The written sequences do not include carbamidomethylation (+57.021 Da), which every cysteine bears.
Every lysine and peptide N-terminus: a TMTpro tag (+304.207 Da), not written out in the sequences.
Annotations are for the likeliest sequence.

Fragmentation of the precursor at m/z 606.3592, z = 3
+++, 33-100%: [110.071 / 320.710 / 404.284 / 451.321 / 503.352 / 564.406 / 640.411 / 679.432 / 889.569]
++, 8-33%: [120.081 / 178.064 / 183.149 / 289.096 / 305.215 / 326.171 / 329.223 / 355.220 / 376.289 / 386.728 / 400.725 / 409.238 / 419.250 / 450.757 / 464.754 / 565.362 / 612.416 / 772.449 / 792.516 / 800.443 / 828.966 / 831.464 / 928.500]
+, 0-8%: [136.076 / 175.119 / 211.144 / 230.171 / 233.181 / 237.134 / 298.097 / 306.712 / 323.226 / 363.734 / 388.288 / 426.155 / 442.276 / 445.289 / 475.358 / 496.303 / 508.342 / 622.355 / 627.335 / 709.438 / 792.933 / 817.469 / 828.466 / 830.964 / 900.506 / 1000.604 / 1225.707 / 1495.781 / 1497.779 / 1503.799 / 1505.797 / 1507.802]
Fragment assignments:
ion	m/z
y1+	451.321
y2+	564.406
y3+	679.432
y4+	792.516
y5+	889.569
y5++	445.289
b1+	404.284
b2+	503.352
b3+	640.411
b3++	320.710
b4+	800.443
b4++	400.725
b5+	928.500
b5++	464.754
b8++	627.335
y6-NH3+	1000.604
a1+	376.289
a2+	475.358
a3+	612.416
a4+	772.449
a5+	900.506
int. PL-CO	183.149
int. PL	211.144
int. VH	237.134
int. CQ	289.096
int. HC	298.097
int. PLD	326.171
int. HCQ	426.155
H immonium	110.071
whole tag	305.215
Candidate sequences:
- VVHCQPLDLK | 0.99
Error: +1.7 ppm
Bonds covered: 9 of 9
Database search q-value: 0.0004
Precursor neutral mass: 1816.056 Da
Residues whose order the peaks leave open: none

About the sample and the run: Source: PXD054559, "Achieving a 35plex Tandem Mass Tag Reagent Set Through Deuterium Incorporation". Species sampled: Homo sapiens. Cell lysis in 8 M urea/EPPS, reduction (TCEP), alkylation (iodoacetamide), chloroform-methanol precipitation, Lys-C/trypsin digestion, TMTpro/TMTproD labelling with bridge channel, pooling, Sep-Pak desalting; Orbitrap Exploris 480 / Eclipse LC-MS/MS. The peptides come from proteins digested with trypsin. Fragmentation used: HCD.